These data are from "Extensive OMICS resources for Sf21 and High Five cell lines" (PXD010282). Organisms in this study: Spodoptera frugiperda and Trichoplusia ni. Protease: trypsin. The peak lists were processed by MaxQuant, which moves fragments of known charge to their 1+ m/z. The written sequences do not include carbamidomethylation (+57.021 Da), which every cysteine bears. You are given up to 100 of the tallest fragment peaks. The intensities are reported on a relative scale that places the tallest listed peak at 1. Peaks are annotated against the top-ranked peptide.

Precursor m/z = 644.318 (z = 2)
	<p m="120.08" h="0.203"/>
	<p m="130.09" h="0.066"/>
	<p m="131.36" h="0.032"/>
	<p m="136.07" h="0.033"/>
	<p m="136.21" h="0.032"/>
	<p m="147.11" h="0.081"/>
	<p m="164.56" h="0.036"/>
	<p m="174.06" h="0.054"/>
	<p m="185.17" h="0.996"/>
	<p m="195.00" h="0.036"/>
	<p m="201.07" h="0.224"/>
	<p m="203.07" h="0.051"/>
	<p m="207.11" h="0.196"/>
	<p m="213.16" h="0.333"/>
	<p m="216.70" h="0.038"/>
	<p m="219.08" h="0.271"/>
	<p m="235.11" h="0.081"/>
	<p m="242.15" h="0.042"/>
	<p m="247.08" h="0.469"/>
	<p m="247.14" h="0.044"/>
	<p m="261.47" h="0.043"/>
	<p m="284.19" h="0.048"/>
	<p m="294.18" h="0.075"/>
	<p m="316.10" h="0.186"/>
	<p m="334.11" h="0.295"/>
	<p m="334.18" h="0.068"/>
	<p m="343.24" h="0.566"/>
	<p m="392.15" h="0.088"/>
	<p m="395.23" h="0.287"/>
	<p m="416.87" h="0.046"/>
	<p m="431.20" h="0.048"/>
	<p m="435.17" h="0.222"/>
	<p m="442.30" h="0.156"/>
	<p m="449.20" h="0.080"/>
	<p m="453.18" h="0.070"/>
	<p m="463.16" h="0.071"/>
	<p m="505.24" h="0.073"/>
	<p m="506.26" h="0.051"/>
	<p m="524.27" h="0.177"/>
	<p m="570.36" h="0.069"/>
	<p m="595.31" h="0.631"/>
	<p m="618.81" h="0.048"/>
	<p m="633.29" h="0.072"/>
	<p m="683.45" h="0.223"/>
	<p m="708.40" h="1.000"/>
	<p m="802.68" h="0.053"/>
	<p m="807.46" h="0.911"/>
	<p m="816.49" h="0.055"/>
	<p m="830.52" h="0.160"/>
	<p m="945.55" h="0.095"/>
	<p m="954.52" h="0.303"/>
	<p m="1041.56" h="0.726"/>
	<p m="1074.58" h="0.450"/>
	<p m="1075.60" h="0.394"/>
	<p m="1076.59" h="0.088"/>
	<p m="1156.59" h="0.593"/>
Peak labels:
147.11	y(1) +K
294.18	y(2) +F
395.23	y(3) +T
524.27	y(4) +E
595.31	y(5) +A
708.40	y(6) +L
807.46	y(7) +V
954.52	y(8) +F
1041.56	y(9) +S
1156.59	y(10) +D
247.08	b(2) +MD
334.11	b(3) +S
130.09	y(1)-NH3
506.26	y(4)-H2O
316.10	b(3)-H2O
463.16	b(4)-H2O
219.08	a(2)
185.17	internal-VL-CO
203.07	internal-DS
207.11	internal-SF-CO
213.16	internal-VL
235.11	internal-SF
247.14	internal-FV
334.18	internal-SFV
449.20	internal-DSFV
120.08	imm F
Possible peptides:
#1 MDSFVLAETFK (very high, 99%)
Mods: none | Formula: C59H90N12O18S | Neutral mass: 1286.621 Da | Residues whose order the peaks leave open: none